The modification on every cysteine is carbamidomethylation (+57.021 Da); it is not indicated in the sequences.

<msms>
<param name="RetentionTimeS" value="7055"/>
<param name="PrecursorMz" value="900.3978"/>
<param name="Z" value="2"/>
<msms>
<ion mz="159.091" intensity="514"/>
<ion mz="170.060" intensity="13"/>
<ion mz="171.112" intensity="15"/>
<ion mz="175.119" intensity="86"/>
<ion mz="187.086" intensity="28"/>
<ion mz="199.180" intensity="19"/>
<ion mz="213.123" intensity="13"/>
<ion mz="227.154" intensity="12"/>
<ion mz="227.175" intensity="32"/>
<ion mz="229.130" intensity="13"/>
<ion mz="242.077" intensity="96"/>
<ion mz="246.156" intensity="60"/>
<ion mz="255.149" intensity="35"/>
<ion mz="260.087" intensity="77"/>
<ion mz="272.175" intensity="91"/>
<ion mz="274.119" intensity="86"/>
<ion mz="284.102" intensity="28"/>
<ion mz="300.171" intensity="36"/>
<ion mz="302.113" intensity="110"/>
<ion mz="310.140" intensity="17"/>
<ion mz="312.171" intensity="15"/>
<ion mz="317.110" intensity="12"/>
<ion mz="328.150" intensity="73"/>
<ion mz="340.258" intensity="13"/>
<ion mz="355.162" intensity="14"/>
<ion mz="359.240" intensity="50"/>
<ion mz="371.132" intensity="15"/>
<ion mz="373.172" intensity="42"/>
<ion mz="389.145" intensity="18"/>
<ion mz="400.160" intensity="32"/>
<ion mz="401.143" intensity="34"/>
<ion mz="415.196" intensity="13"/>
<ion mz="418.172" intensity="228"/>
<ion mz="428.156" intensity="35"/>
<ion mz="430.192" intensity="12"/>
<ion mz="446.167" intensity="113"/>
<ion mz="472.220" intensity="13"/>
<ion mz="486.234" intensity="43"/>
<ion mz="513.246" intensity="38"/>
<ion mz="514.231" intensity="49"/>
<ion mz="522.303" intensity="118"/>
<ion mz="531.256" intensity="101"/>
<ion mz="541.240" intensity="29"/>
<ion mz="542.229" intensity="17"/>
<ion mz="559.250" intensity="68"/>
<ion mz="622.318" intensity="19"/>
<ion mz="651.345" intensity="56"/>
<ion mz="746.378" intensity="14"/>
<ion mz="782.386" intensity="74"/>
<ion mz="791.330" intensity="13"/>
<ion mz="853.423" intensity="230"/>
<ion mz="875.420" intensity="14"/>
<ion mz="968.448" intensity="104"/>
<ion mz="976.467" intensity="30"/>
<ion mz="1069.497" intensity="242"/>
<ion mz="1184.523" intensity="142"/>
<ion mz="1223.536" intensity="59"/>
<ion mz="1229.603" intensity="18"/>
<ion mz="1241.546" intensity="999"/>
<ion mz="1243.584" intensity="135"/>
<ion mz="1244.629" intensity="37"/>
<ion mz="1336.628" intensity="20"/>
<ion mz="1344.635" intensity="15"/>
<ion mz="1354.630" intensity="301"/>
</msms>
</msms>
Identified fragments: 159.091 = imm W, 171.112 = int. LG, 175.119 = y1, 229.130 = y2-NH3, 242.077 = b3-H2O, 246.156 = y2, 260.087 = b3, 272.175 = int. WL-CO, 274.119 = int. DW-CO, 300.171 = int. WL, 302.113 = int. DW, 359.240 = y3, 371.132 = int. SDW-H2O, 389.145 = int. SDW, 415.196 = int. DWL, 418.172 = a4, 428.156 = b4-H2O, 446.167 = b4, 472.220 = int. DWLG, 522.303 = y4, 531.256 = a5, 541.240 = b5-H2O, 559.250 = b5, 651.345 = y5, 782.386 = y6, 853.423 = y7, 968.448 = y8, 1069.497 = y9, 1184.523 = y10, 1223.536 = y11-H2O, 1241.546 = y11, 1336.628 = y12-H2O, 1354.630 = y12
Possible sequences:
  GSDWLGDTDAMEYLAR	very high, 99%
Mods: none
Molecular formula: C77H114N20O28S
Matched intensity: 83%
Backbone bonds with an ion: 13 of 15
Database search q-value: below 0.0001
Protein match: Succinate dehydrogenase flavoprotein subunit (sdhA, Q5LXE8)
Precursor neutral mass: 1798.781 Da
Order not shown by the fragments: G1-D3

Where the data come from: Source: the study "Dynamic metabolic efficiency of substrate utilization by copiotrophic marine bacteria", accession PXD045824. Species listed for the study: Alteromonas macleodii and Ruegeria pomeroyi DSS-3. Experimental condition: strain: DSS-3; material: cells; medium: acetate. The digest was prepared with trypsin. Instrument used: Orbitrap Fusion.